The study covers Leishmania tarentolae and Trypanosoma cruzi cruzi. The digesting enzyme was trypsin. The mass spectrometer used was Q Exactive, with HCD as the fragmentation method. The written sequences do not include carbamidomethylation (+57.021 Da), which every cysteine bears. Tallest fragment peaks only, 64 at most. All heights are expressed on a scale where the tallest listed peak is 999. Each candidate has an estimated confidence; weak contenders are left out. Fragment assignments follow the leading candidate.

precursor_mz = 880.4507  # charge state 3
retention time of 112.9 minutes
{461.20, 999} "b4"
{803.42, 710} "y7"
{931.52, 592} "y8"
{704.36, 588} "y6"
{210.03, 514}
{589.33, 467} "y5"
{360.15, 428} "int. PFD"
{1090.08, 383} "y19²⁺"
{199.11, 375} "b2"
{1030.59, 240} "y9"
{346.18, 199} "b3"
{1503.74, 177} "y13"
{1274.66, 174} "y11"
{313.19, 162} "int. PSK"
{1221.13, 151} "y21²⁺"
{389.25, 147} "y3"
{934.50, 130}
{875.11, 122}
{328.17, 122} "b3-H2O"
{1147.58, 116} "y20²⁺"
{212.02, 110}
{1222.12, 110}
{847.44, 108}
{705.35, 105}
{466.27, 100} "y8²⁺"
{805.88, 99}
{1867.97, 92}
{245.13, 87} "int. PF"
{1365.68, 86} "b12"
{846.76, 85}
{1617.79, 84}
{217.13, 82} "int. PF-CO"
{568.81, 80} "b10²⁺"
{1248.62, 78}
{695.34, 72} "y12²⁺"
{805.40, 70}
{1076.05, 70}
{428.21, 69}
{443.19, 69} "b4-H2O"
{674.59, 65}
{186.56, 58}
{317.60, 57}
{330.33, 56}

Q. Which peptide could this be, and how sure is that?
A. TPFDPSKLHLNDDEVKVDAETLR (secure)

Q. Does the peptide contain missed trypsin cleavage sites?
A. 2: after K7 and K16.